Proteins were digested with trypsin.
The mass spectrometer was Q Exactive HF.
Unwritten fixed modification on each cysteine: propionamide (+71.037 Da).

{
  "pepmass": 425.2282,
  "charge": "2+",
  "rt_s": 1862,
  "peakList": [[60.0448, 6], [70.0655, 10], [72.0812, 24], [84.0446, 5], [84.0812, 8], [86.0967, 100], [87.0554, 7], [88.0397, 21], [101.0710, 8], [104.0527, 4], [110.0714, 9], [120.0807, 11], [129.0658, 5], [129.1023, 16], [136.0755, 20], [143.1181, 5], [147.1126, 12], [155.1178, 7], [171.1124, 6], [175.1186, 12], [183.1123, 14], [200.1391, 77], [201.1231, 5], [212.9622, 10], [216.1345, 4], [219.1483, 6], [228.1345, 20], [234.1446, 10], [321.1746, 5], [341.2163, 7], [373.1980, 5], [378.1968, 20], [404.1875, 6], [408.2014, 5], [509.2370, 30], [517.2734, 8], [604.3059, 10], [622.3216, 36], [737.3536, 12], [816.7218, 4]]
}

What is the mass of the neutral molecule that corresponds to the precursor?
848.442 Da, calculated as (m/z − 1.00728) × 2.

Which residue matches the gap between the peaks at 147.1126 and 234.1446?
Difference 87.0320, in line with serine (S) (residue mass 87.0320).

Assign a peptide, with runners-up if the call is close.
NLLMGSSK
Conf.: 99%
Lower-ranked matches: none

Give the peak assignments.
60.04 -> immonium S, 84.08 -> immonium K-NH3, 86.10 -> immonium L/I, 87.06 -> a1+, 104.05 -> immonium M, 129.10 -> y1-H2O+, 147.11 -> y1+, 200.14 -> a2+, 216.13 -> y2-H2O+, 228.13 -> b2+, 234.14 -> y2+, 321.17 -> y3+, 341.22 -> b3+, 378.20 -> y4+, 509.24 -> y5+, 604.31 -> y6-H2O+, 622.32 -> y6+

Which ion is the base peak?
At m/z 86.0967: immonium L/I, corresponding to the immonium ion of leucine or isoleucine.

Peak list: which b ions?
b2 and b3.

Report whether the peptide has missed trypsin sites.
None were missed.

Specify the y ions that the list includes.
y1, y2, y3, y4, y5 and y6.